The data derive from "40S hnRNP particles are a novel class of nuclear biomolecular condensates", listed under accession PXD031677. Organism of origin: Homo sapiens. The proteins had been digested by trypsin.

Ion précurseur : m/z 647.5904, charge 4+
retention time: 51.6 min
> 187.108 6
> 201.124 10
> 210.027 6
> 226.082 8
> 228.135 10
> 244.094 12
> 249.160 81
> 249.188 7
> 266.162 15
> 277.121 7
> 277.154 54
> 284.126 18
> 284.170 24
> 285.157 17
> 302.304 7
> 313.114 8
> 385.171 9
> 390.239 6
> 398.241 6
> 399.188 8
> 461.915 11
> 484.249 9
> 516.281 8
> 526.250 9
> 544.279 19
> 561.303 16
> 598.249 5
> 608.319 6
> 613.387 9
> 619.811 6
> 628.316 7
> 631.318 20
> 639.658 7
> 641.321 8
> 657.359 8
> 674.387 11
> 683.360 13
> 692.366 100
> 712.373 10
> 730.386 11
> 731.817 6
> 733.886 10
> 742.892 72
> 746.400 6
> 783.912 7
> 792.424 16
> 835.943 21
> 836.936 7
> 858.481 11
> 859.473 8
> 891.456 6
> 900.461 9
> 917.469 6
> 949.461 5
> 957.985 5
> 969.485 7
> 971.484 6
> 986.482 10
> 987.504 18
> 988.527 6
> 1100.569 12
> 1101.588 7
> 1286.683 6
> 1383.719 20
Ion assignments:
| m/z | ion |
|---|---|
| 187.108 | internal SV |
| 201.124 | internal VT |
| 226.082 | internal NE-H2O |
| 228.135 | internal NL |
| 244.094 | internal NE |
| 249.160 | a(2)+ |
| 266.162 | y(2)-H2O+ |
| 277.154 | b(2)+ |
| 284.126 | internal PAD |
| 284.170 | y(2)+ |
| 285.157 | internal IGN |
| 385.171 | internal TPAD |
| 390.239 | b(3)+ |
| 398.241 | internal IGNL |
| 461.915 | y(12)+++ |
| 484.249 | y(4)+ |
| 526.250 | internal PADLE |
| 544.279 | b(5)-NH3+ |
| 561.303 | b(5)+ |
| 608.319 | y(10)++ |
| 631.318 | y(5)+ |
| 657.359 | b(6)-NH3+ |
| 674.387 | b(6)+ |
| 683.360 | y(12)-H2O++ |
| 692.366 | y(12)++ |
| 712.373 | y(6)-H2O+ |
| 730.386 | y(6)+ |
| 733.886 | y(13)-H2O++ |
| 742.892 | y(13)++ |
| 783.912 | y(14)-NH3++ |
| 792.424 | y(14)++ |
| 835.943 | y(15)++ |
| 858.481 | y(7)+ |
| 891.456 | y(16)-H2O++ |
| 900.461 | y(16)++ |
| 917.469 | b(8)+ |
| 986.482 | b(9)-H2O+ |
| 1286.683 | y(11)+ |
| 1383.719 | y(12)+ |
Assignment: LYIGNLNESVTPADLEKVFAEHK
Reliability: secure, 99%
PTMs: none
Backbone bonds with an ion: 16 of 22
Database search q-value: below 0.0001
Source protein: Insulin-like growth factor 2 mRNA-binding protein 1 (IGF2BP1, Q9NZI8)
Location: 4-26
Protein's organism: Homo sapiens
Observed mass: 2586.332 Da
Order not fixed by the main ion series: L1-Y2, G4-N5, D14-E16, A20-E21, H22-K23